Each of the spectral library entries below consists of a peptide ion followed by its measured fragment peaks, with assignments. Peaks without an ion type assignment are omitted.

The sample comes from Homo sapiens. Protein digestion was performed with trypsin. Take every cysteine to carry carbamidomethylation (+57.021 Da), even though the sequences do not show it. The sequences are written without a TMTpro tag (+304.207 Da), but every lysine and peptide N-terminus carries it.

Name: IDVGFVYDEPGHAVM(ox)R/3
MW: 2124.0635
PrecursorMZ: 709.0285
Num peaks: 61
102.055 4 imm(E)
110.072 22 imm(H)
112.087 2 imm(R-NH3)
120.081 100 imm(F)
136.076 48 imm(Y)
155.082 2 internal-PG
158.092 2 y1-NH3
167.093 3 internal-GH-CO
175.119 14 y1
177.102 3 internal-GF-CO
195.088 3 internal-GH
205.097 2 internal-GF
209.103 3 internal-HA
217.083 1 internal-DE-CO
219.149 3 internal-FV-CO
235.144 5 internal-VY-CO
245.077 5 internal-DE
247.144 1 internal-FV
251.103 5 internal-YD-CO
258.156 5 y2-CH4SO
263.139 2 internal-VY
266.125 3 internal-GHA
272.125 2 internal-DVG
279.098 11 internal-YD
292.141 6 internal-PGH
304.165 2 internal-VGF
305.215 7 tag ion
322.154 3 y2
357.224 7 y3-CH4SO
363.178 8 internal-PGHA
378.166 4 internal-VYD
390.303 7 a1
408.140 2 internal-YDE
418.298 18 b1
421.222 3 y3
428.261 18 y4-CH4SO
462.245 6 internal-PGHAV
492.260 7 y4
533.326 45 b2
565.320 16 y5-CH4SO
604.399 3 a3
622.342 14 y6-CH4SO
629.318 11 y5
632.393 16 b3
686.340 7 y6
689.415 91 b4
719.395 71 y7-CH4SO
783.393 20 y7
808.489 19 a5
836.483 52 b5
848.437 15 y8-CH4SO
894.425 4 y8-H2O
907.558 3 a6
912.436 2 y8
935.552 12 b6
963.465 14 y9-CH4SO
1027.462 2 y9
1126.528 14 y10-CH4SO
1190.523 2 y10
1213.644 2 b8
1225.596 2 y11-CH4SO
Estimated probability: 0.99